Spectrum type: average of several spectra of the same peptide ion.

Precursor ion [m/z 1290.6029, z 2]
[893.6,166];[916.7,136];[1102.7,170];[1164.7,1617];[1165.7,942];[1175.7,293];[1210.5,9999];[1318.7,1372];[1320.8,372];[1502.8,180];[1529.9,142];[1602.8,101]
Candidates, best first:
* (+42.01)-MIS(+79.97)RSYTNLLDLASGNFPVM(+15.99)GR (0.20)
* (+42.01)-MISRS(+79.97)YTNLLDLASGNFPVM(+15.99)GR (0.20)
* (+42.01)-MISRSYT(+79.97)NLLDLASGNFPVM(+15.99)GR (0.15)
The site of the modification is ambiguous.
Peak identities (top candidate): 893.6 -> y8 | 1164.7 -> y11 | 1165.7 -> y11 isotope | 1318.7 -> b11-H3PO4 | 1502.8 -> b13-H3PO4 | 1529.9 -> b12

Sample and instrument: Biological source: Arabidopsis thaliana. Ions fragmented via CID. Expect fragment mass errors of up to 0.5 m/z.